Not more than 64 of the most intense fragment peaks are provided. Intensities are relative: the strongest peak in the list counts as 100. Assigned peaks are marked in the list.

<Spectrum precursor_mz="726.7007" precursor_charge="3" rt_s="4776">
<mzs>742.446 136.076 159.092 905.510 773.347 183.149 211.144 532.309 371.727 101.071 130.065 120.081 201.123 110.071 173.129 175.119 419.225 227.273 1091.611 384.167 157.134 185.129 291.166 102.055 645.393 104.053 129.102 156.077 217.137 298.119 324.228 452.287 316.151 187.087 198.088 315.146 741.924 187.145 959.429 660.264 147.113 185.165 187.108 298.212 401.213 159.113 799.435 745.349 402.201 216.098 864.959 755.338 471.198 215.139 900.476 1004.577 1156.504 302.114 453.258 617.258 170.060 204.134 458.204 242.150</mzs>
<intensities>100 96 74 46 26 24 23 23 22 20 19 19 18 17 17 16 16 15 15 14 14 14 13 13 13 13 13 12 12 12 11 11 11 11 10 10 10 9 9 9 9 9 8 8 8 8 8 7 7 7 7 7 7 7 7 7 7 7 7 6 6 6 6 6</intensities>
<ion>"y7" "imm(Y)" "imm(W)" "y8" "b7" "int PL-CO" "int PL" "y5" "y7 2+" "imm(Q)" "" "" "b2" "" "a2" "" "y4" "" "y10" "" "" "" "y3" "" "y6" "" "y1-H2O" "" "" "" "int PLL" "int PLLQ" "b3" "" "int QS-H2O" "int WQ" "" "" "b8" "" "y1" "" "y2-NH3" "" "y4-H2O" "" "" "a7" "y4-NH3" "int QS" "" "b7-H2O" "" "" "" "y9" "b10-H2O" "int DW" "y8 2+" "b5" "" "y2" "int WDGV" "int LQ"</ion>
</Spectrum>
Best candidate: LSDWDGVWQSVYPLLQSGK, 99%
Mass error: +0.4 ppm
Share of listed intensity explained: 71%
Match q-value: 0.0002
Observed mass: 2177.080 Da
Cleavage: one end was not made by the enzyme
Residues whose order the peaks leave open: L1-S2, W4-D5, G6-V7

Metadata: The enzyme used for digestion was trypsin. Frag. method: HCD.